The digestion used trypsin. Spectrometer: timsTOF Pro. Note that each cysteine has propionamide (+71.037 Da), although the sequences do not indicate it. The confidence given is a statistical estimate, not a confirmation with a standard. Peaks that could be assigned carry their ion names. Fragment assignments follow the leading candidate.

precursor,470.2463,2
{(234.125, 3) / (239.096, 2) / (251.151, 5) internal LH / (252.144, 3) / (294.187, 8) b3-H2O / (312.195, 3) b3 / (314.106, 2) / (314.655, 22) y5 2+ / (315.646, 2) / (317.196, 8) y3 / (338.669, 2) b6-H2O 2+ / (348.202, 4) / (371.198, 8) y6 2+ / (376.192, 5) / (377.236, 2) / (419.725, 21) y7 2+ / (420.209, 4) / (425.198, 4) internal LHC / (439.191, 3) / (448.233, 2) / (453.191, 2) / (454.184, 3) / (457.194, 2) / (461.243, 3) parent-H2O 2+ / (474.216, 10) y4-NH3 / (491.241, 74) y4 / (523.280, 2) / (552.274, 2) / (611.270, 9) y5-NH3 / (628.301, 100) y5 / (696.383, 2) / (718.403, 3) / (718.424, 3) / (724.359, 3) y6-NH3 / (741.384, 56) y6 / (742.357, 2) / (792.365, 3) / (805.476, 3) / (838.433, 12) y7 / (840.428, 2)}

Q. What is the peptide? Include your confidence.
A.
1) TPLHCAAR (confidence 99%)

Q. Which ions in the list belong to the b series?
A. b3.

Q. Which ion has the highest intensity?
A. You are looking at y5 at m/z 628.301, which corresponds to the last 5 residues (HCAAR), charge 1+.

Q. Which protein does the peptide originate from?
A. Ankyrin-1 (ANK1, P16157), residues 274 to 281; number of other genes with the same peptide: 1.